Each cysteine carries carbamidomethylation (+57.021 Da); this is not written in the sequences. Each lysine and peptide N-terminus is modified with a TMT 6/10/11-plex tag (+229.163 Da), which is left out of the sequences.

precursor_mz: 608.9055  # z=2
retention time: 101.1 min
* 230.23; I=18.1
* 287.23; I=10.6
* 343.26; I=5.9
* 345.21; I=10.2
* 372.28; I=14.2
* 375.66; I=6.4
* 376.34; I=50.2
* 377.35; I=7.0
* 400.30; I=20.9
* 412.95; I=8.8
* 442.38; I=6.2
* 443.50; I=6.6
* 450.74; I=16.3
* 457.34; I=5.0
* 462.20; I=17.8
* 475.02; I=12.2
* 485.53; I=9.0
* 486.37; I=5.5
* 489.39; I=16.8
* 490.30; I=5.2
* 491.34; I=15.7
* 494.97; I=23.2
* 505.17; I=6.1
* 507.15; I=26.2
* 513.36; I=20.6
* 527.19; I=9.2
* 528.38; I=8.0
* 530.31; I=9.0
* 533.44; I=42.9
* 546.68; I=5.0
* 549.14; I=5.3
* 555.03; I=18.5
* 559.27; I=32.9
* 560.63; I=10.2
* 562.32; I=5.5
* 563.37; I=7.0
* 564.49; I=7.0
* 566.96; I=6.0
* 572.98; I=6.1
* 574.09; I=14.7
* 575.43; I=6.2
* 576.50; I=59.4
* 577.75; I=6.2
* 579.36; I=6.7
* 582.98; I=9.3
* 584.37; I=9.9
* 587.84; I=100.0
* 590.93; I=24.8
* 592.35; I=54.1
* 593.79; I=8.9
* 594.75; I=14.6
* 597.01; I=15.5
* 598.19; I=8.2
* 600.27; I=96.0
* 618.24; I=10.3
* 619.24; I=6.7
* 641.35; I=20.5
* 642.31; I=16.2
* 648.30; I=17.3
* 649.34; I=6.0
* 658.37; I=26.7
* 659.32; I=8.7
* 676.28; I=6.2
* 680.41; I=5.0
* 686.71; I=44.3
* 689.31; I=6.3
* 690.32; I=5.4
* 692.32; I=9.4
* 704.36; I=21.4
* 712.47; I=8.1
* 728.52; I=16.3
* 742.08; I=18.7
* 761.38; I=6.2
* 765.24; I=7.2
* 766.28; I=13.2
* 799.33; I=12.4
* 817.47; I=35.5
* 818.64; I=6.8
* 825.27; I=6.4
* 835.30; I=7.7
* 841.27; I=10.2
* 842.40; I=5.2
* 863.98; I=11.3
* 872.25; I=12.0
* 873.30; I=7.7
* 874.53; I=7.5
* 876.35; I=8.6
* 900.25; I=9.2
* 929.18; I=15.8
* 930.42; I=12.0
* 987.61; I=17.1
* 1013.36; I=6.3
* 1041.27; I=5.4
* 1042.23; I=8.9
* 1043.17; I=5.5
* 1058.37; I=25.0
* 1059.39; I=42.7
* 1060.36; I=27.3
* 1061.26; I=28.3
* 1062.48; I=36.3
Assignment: GILQSLK, probability 80% / GLIQSIK, probability 15%
I/L variants: identical fragment masses.
Measured neutral mass: 1215.796 Da
Fragment assignments for the leading candidate:
mz,ion
287.23,b1
372.28,a2
376.34,y1
377.35,y1+i
400.30,b2
489.39,y2
490.30,y2+i
513.36,b3
576.50,y3
600.27,precursor-18^2
641.35,b4
704.36,y4
728.52,b5
817.47,y5
818.64,y5+i

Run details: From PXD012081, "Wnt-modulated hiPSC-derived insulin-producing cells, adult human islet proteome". Origin (species): Homo sapiens. Experimental condition: run type: fraction series; material: hiPSC-derived pancreatic endocrine cells and adult pancreatic islets (mixed in TMT pool); extract: basic pH reversed-phase peptide fraction. The peptides result from digestion with trypsin. MS instrument: Orbitrap Fusion | fragmentation: CID. MS2 resolution: low (0.5 m/z tolerance).